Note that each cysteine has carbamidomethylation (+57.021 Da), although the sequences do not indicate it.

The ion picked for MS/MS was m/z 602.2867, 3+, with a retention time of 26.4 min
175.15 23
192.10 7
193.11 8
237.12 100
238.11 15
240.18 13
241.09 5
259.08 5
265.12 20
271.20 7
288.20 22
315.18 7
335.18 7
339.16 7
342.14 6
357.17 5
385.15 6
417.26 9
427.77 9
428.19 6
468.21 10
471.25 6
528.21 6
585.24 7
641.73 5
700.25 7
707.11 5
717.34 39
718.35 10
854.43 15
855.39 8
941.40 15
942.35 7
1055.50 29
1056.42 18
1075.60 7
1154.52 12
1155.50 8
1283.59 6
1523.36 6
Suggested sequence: TYEEKVNSHNGEELR
Certainty: 0.99
Competing matches: none
Chemical formula: C75H117N23O29
Mass error: -0.3 ppm
Explained intensity: 72%
Bond coverage: 10 of 14
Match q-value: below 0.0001
Organism: Escherichia coli
Stretches of unproven order: T1-Y2, N10-E12
Ions assigned:
175.15 23 y1
192.10 7 ?
193.11 8 ?
237.12 100 a2
238.11 15 ?
240.18 13 ?
241.09 5 ?
259.08 5 ?
265.12 20 b2
271.20 7 y2-NH3
288.20 22 y2
315.18 7 ?
335.18 7 ?
339.16 7 ?
342.14 6 ?
357.17 5 ?
385.15 6 ?
417.26 9 y3
427.77 9 y7++
428.19 6 ?
468.21 10 ?
471.25 6 ?
528.21 6 ?
585.24 7 y5-H2O
641.73 5 y11++
700.25 7 y6-NH3
707.11 5 ?
717.34 39 y6
718.35 10 y6 iso1
854.43 15 y7
855.39 8 y7 iso1
941.40 15 y8
942.35 7 y8 iso1
1055.50 29 y9
1056.42 18 y9 iso1
1075.60 7 ?
1154.52 12 y10
1155.50 8 y10 iso1
1283.59 6 ?
1523.36 6 ?

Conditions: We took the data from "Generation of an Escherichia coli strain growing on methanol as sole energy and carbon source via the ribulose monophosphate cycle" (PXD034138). Sample species: Escherichia coli. The proteins had been digested by trypsin. Acquisition instrument: Orbitrap Fusion Lumos. Fragment m/z values are accurate only to about 0.5.